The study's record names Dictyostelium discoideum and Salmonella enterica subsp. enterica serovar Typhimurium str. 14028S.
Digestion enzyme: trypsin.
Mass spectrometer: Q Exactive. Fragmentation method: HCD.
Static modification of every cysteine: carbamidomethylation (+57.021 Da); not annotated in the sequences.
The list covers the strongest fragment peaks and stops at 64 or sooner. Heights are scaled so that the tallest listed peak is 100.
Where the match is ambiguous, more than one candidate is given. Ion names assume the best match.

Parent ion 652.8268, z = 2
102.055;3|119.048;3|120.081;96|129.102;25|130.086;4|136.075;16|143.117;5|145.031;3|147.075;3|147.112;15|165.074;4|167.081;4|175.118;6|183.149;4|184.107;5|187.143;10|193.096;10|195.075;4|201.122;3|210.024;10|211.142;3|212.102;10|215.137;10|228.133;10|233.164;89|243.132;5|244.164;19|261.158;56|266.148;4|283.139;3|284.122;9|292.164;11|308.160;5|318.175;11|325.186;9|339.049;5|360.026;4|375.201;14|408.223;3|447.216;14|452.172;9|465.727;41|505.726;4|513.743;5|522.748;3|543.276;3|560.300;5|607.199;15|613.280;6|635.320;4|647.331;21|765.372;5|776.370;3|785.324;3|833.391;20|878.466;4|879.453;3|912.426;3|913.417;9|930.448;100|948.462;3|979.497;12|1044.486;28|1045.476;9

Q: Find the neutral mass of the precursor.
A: The neutral mass is 1303.639 Da, from (m/z − 1.00728) × 2.

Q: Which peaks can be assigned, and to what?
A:
102.06	immonium E
120.08	immonium F
129.10	y1-H2O
130.09	y1-NH3
147.11	y1
184.11	int(NP-CO)
201.12	int(SL)
212.10	int(NP)
215.14	int(LE-CO)
228.13	int(LN)
233.16	a2
243.13	int(LE)
261.16	b2
284.12	int(PGE)
318.18	y3
325.19	int(LNP)
375.20	b3
447.22	y4
465.73	y9++
513.74	y10-H2O++
522.75	y10++
543.28	y5-NH3
560.30	y5
613.28	int(PGESLE)
647.33	y6
776.37	y7
833.39	y8
913.42	y9-NH3
930.45	y9
1044.49	b10

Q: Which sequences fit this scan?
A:
1) FLNPGESLEGNK: 0.99

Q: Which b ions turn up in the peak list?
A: b2, b3 and b10.

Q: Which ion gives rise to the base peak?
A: m/z 930.448 corresponds to y9, i.e. the last 9 residues (PGESLEGNK), charge 1+.